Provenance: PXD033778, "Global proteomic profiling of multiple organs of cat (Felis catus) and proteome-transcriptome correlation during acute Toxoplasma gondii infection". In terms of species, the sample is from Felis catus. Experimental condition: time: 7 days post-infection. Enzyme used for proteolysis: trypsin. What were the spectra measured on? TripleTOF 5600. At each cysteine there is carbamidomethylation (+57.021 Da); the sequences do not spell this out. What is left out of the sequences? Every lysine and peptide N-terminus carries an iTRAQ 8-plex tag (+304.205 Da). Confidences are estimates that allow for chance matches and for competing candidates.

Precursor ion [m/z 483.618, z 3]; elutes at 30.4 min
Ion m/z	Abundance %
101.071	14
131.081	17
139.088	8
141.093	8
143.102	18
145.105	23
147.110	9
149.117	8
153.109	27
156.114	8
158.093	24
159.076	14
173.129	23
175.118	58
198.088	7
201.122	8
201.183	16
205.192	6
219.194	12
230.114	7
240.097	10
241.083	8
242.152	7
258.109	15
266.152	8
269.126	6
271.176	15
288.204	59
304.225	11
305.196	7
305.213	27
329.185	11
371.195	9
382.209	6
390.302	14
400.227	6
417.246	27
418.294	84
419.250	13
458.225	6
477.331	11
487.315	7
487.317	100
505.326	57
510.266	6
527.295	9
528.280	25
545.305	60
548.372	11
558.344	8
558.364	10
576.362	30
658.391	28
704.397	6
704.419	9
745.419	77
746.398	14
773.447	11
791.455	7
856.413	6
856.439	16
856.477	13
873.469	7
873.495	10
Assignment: LSAQSLQELR
Estimated confidence: 99%
PTMs: only the fixed ones
Elemental formula: C55[13C]7H109N18[15N]O20
Theoretical neutral mass: 1447.8301 Da
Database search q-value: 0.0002
Source protein: NLR family pyrin domain containing 6 (NLRP6, A0ABI7W5P7)
Fragment matches: immonium Q = 101.071; internal SA-CO = 131.081; y1-NH3 = 158.093; internal SA = 159.076; internal SL-CO = 173.129; y1 = 175.118; internal SL = 201.122; internal QE-CO = 230.114; internal QE-H2O = 240.097; internal QE = 258.109; y2-NH3 = 271.176; y2 = 288.204; whole tag = 305.213; internal LQE = 371.195; a1 = 390.302; y3-NH3 = 400.227; y3 = 417.246; b1 = 418.294; internal SLQE = 458.225; a2 = 477.331; b2-H2O = 487.317; b2 = 505.326; y4-H2O = 527.295; y4-NH3 = 528.280; y4 = 545.305; a3 = 548.372; b3-H2O = 558.364; b3 = 576.362; y5 = 658.391; b4 = 704.419; y6 = 745.419; b5-H2O = 773.447; b5 = 791.455; y7-NH3 = 856.439; y7 = 873.469